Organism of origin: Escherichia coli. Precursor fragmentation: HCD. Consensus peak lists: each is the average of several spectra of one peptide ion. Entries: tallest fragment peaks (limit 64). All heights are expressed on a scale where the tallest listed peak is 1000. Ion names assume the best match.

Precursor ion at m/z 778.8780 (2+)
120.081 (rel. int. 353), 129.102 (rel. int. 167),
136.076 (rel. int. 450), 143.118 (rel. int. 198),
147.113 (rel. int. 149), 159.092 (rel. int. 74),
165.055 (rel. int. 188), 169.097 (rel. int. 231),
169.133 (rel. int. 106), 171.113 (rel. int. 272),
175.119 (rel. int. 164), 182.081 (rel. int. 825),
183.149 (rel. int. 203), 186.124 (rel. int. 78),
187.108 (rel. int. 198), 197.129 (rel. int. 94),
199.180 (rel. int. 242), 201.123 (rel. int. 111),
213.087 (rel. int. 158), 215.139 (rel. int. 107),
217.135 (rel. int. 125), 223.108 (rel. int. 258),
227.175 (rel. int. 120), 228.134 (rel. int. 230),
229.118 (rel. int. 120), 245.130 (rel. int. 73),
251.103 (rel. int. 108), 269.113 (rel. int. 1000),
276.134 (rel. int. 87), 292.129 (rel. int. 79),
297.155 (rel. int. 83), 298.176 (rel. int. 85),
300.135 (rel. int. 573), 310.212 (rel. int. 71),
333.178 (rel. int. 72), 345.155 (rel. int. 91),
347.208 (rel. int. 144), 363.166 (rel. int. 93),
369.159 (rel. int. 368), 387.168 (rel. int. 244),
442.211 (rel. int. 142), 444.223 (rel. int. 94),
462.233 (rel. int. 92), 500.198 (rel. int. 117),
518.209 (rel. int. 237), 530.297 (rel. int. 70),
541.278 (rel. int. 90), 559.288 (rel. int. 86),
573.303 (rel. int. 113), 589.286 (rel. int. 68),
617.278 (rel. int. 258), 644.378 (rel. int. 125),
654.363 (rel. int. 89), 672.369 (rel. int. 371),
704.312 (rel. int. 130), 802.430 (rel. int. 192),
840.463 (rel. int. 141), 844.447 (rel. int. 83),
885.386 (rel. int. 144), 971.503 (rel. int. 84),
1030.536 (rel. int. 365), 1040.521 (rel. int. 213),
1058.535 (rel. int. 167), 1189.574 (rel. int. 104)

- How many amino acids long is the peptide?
  Length: 15 residues.

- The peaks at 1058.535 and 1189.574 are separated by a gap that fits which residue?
  The separation is 131.039, consistent with methionine (M) at residue mass 131.040.

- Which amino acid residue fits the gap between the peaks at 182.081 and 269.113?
  The difference is 87.032, which corresponds to serine (S), residue mass 87.032.

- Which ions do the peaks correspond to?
  182.08: y1 | 269.11: y2 | 885.39: y8 | 171.11: b2 | 228.13: b3 | 462.23: b5 | 559.29: b6 | 672.37: b7 | 840.46: b9 | 971.50: b10 | 1058.54: b11 | 1189.57: b12 | 251.10: y2-H2O | 444.22: b5-H2O | 541.28: b6-H2O | 654.36: b7-H2O | 1040.52: b11-H2O | 143.12: a2 | 644.38: a7 | 1030.54: a11 | 169.10: PA internal | 187.11: VS internal | 276.13: AGF internal | 292.13: GFS internal | 298.18: SPI internal | 300.14: PAM internal | 363.17: AGFS internal | 387.17: PAMS internal | 518.21: PAMSM internal | 617.28: PAMSMV internal | 120.08: Imm-F | 136.08: Imm-Y

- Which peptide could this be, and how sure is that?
  VAGFSPIPAMSMVSY (prob. 0.99)